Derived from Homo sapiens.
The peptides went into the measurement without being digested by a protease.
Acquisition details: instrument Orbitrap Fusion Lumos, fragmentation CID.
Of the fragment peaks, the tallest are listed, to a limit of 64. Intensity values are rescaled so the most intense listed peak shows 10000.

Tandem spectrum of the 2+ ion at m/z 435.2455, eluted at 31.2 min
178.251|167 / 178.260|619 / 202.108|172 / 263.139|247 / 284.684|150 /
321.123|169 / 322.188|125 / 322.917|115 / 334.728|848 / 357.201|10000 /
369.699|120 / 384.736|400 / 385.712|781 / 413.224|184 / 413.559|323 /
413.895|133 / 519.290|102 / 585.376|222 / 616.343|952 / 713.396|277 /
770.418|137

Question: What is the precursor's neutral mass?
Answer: The calculation (m/z − 1.00728) × 2 returns 868.476 Da.

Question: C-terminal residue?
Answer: Leucine or isoleucine [L/I].

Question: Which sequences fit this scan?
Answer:
- VGPPGRSSL, 0.99

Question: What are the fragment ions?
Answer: y5 = 519.290; y6 = 616.343; y7 = 713.396; y7++ = 357.201; y8 = 770.418; y8++ = 385.712; b8++ = 369.699

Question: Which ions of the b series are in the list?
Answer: b8.

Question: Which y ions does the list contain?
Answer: y5, y6, y7 and y8.